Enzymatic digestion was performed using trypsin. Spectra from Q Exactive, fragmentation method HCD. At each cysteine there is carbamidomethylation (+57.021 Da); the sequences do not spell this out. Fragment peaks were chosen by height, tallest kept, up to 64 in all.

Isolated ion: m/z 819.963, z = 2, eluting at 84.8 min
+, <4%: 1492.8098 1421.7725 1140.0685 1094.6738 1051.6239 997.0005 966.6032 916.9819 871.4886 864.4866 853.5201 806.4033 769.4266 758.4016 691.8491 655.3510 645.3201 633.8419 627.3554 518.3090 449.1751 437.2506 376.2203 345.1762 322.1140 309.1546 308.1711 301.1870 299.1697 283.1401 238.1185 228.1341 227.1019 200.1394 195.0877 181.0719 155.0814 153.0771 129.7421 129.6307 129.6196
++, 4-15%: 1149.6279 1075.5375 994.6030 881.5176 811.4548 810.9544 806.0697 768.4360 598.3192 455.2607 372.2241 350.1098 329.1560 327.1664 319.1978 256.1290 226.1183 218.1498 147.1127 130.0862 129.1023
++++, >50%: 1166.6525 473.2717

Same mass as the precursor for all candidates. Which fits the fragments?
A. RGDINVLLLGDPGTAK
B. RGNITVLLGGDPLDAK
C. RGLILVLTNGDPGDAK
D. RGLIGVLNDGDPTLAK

A, RGDINVLLLGDPGTAK. Tally of matched b and y ions: 17 for A, 4 for B, 4 for C and 4 for D.

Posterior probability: 99%
Fragment assignments: {"y1-H2O": 129.1023, "y1-NH3": 130.0862, "y1": 147.1127, "int(PG)": 155.0814, "y2-H2O": 200.1394, "y2": 218.1498, "int(IN)": 228.1341, "int(PGT-H2O)": 238.1185, "int(PGT)": 256.1290, "y3-H2O": 301.1870, "y3": 319.1978, "int(PGTA)": 327.1664, "b3": 329.1560, "y4": 376.2203, "y5-H2O": 455.2607, "y5": 473.2717, "a6": 627.3554, "y7": 645.3201, "b6": 655.3510, "y8": 758.4016, "b7": 768.4360, "prec-H2O++": 810.9544, "prec-NH3++": 811.4548, "a8": 853.5201, "b8-NH3": 864.4866, "y9": 871.4886, "b8": 881.5176, "a9": 966.6032, "b9": 994.6030, "b10": 1051.6239, "b11-NH3": 1149.6279, "b11": 1166.6525, "b14": 1421.7725, "b15": 1492.8098}